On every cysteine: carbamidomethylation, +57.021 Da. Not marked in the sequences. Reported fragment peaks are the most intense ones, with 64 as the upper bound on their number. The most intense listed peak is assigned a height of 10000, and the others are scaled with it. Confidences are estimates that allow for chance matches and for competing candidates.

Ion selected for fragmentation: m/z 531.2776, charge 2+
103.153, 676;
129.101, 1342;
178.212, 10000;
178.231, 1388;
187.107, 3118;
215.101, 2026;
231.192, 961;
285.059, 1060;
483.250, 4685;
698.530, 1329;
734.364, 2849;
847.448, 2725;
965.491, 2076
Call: DVLSEK[+114.0429]EK
Conf.: probable
PTMs: a diglycine remnant of ubiquitin on K6; Chemical formula: C44H76N12O18; Monoisotopic mass: 1060.5401 Da; Intensity explained: 35%; Cleavages seen: 2 of 7; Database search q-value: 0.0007; From protein: Regulation of nuclear pre-mRNA domain-containing protein 1B (RPRD1B, Q9NQG5); Organism: Homo sapiens
Peaks accounted for:
103.153, 676 [unknown];
129.101, 1342 [y1-H2O];
178.212, 10000 [unknown];
178.231, 1388 [unknown];
187.107, 3118 [a2];
215.101, 2026 [b2];
231.192, 961 [unknown];
285.059, 1060 [unknown];
483.250, 4685 [unknown];
698.530, 1329 [unknown];
734.364, 2849 [y5];
847.448, 2725 [y6];
965.491, 2076 [unknown]

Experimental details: The sample was sourced from Homo sapiens. The sample: strain: HEK293T; material: cells; genotype: mysterin RING finger mutant (H4014N) overexpression; extract: K-ε-GG ubiquitin remnant peptide enrichment. Protease: trypsin. Fragmentation: HCD; instrument: Orbitrap Fusion Lumos.